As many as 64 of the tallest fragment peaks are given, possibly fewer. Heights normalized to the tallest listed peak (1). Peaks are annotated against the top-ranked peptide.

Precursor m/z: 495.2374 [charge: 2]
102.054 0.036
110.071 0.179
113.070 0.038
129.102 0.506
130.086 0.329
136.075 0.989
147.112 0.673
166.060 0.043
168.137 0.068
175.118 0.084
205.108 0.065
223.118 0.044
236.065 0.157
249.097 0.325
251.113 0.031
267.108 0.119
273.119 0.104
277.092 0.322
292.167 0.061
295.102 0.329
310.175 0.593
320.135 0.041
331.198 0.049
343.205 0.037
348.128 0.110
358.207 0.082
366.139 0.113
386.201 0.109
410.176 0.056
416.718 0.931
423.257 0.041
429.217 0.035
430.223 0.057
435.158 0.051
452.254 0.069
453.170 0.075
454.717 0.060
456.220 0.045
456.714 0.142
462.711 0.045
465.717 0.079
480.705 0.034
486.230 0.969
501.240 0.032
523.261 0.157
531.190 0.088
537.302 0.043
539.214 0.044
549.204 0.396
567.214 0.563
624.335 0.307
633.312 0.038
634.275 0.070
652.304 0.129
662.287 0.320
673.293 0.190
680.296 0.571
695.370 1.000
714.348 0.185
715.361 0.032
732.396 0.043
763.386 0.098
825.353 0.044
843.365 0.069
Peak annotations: 147.112 [y1], 310.175 [y2], 423.257 [y3], 537.302 [y4], 624.335 [y5], 695.370 [y6], 416.718 [y7++], 295.102 [b2], 366.139 [b3], 453.170 [b4], 567.214 [b5], 680.296 [b6], 843.365 [b7], 129.102 [y1-H2O], 130.086 [y1-NH3], 292.167 [y2-H2O], 277.092 [b2-H2O], 348.128 [b3-H2O], 435.158 [b4-H2O], 549.204 [b5-H2O], 662.287 [b6-H2O], 825.353 [b7-H2O], 267.108 [a2], 652.304 [a6], 486.230 [p-H2O++], 273.119 [internal ASN], 386.201 [internal ASNI], 410.176 [internal HASN], 110.071 [immonium H], 136.075 [immonium Y]
Potential peptides:
  (+42.01)-DHASNIYK	99%
Elemental formula: C43H64N12O15
Calculated mass: 988.4614 Da
Precursor error: -1.2 ppm
Intensity explained: 79%
From protein: CD151 antigen (CD151, P48509)
Neutral mass: 988.460 Da
Order taken from the database: none

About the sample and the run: Biological source: Homo sapiens. The peptides come from proteins digested with trypsin. Dissociation method: HCD.